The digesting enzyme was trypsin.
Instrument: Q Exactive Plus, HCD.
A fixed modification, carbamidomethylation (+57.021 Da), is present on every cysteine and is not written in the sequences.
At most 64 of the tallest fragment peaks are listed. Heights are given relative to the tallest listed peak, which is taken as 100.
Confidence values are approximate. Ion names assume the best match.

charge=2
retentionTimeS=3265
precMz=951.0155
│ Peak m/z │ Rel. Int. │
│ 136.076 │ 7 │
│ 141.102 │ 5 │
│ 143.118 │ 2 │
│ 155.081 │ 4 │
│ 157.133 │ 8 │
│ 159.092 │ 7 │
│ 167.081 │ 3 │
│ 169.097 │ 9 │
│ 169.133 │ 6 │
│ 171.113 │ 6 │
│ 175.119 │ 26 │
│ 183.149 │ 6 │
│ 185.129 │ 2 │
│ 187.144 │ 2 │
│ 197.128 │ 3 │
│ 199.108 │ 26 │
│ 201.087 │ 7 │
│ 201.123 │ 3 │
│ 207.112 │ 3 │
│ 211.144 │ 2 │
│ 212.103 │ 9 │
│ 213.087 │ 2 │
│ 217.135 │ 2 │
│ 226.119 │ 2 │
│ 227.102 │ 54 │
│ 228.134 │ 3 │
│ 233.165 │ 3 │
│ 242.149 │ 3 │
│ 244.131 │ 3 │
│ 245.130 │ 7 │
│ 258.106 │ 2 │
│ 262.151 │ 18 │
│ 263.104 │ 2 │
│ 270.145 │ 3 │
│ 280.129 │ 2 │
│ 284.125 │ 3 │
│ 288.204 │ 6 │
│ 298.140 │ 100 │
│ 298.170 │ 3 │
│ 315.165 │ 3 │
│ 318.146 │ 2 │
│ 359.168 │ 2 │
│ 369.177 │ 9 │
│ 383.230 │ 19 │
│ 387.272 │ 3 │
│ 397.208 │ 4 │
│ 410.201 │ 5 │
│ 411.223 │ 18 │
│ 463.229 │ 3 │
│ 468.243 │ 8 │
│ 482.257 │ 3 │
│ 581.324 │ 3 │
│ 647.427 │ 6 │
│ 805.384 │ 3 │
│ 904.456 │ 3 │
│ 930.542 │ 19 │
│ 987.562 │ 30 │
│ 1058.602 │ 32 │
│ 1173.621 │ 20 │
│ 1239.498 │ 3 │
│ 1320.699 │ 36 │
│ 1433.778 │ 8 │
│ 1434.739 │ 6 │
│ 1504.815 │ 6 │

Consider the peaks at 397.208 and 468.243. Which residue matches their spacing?
Observed 71.035, residue mass 71.037, matched to alanine (A).

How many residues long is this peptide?
Residues: 18.

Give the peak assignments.
175.119 is y1 +R, 288.204 is y2 +L, 387.272 is y3 +V, 647.427 is y5 +LF, 930.542 is y8 +PGE, 987.562 is y9 +G, 1058.602 is y10 +A, 1173.621 is y11 +D, 1320.699 is y12 +F, 1433.778 is y13 +I, 1504.815 is y14 +A, 171.113 is b2 +VA, 397.208 is b4 +PE, 468.243 is b5 +A, 581.324 is b6 +I, 143.118 is a2, 212.103 is int(GPG), 226.119 is int(AGP), 280.129 is int(APE-H2O), 284.125 is int(PGE), 298.140 is int(APE), 369.177 is int(APEA), 411.223 is int(PEAI)

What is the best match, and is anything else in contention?
VAPEAIFDAGPGELFVLR - 99%